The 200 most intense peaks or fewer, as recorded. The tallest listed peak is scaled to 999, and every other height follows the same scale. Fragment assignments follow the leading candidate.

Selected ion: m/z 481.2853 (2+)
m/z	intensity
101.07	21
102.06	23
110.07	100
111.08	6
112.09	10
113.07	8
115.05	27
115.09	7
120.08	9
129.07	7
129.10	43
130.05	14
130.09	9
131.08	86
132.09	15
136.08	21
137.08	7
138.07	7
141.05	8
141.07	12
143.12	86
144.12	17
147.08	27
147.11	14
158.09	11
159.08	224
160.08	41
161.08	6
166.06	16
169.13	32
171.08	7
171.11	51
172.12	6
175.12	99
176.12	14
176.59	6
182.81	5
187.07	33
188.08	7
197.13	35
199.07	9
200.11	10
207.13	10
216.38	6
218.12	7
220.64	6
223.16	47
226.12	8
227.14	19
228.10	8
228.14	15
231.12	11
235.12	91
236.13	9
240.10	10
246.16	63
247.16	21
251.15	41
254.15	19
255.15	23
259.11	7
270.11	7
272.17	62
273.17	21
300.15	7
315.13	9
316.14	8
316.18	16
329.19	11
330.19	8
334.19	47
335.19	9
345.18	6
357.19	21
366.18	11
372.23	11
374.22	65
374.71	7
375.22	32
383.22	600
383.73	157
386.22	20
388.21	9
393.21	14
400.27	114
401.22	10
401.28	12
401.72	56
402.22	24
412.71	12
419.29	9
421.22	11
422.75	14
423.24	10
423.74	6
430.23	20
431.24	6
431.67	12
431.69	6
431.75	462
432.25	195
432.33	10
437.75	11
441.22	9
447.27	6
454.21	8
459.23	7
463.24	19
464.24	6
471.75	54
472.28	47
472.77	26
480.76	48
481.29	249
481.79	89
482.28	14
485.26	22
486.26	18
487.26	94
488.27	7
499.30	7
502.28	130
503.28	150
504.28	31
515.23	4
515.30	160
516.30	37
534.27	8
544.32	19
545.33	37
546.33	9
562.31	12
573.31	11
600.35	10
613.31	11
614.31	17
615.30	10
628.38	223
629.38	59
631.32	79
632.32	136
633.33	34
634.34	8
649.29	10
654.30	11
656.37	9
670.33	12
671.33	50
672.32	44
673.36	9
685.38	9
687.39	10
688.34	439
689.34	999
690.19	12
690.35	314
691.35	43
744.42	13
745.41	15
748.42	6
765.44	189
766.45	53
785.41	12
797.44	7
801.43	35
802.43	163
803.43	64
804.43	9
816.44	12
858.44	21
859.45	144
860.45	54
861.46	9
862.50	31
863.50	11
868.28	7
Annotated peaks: 175.12 -> y1 +R, 400.27 -> y3 +KP, 515.30 -> y4 +D, 628.38 -> y5 +I, 765.44 -> y6 +H, 383.22 -> y6++, 862.50 -> y7 +P, 431.75 -> y7++, 197.13 -> b2 +VP, 334.19 -> b3 +H, 447.27 -> b4 +I, 158.09 -> y1-NH3, 748.42 -> y6-NH3, 374.22 -> y6-H2O++, 374.71 -> y6-NH3++, 316.18 -> b3-H2O, 673.36 -> b6-NH3, 169.13 -> a2, 472.28 -> parent-H2O++, 472.77 -> parent-NH3++, 481.29 -> parent++, 366.18 -> int. HID, 463.24 -> int. PHID, 110.07 -> Imm-H, 112.09 -> Imm-R-NH3, 111.08 -> Imm-H M+1, 176.12 -> y1 M+1, 335.19 -> b3 M+1, 383.73 -> y6++ M+1, 401.28 -> y3 M+1, 432.25 -> y7++ M+1, 464.24 -> int. PHID M+1, 481.79 -> parent++ M+1, 516.30 -> y4 M+1, 629.38 -> y5 M+1, 766.45 -> y6 M+1, 863.50 -> y7 M+1
Possible peptides:
  VPHIDKPR: near certain
PTMs: none | Molecular formula: C43H72N14O11 | Calculated mass: 960.5505 Da | Precursor mass error: +5.8 ppm | Cleavages seen: 6 of 7 | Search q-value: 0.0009 | Measured neutral mass: 960.556 Da | Specificity: one end was not made by the enzyme | Order not fixed by the main ion series: K6-P7

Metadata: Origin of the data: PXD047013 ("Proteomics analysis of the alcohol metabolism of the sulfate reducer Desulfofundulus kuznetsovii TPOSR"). The sample was obtained from Desulfofundulus sp. TPOSR. Experimental condition: strain: TPOSR (DSM 110707); genome: GCF_011393055.1; material: cells; treatment: methanol (20 mM) as electron donor; time: mid-exponential phase. The sample was digested using trypsin. Measured on Orbitrap Exploris 480 (HCD).